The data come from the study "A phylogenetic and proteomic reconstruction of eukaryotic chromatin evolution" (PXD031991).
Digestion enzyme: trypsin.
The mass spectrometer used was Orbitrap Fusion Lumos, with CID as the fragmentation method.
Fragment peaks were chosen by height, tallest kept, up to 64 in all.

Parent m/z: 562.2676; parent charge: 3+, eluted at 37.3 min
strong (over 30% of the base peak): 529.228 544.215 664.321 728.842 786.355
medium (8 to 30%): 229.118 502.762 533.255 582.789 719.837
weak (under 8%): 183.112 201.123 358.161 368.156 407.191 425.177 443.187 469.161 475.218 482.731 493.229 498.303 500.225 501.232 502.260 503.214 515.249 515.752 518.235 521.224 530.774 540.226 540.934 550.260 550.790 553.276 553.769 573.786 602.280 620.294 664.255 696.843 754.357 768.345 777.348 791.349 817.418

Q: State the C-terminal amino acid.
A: Lysine, written K.

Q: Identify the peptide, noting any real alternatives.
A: LDEYVTM[Oxidation]HEAFSVK [99%]

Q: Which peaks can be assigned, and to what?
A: 728.842 -> y12++; 786.355 -> y13++; 664.321 -> y11++; 582.789 -> y10++; 533.255 -> y9++; 719.837 -> y12-H2O++; 229.118 -> b2; 777.348 -> y13-H2O++; 540.934 -> precursor-CH4SO+++; 358.161 -> b3; 201.123 -> a2; 482.731 -> y8++; 521.224 -> b4; 620.294 -> b5; 696.843 -> y12-CH4SO++; 817.418 -> y7; 602.280 -> b5-H2O; 550.790 -> y10-CH4SO++; 754.357 -> y13-CH4SO++; 493.229 -> a4; 573.786 -> y10-H2O++

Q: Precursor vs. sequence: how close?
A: Error -0.3 ppm vs. calculated m/z 562.2678.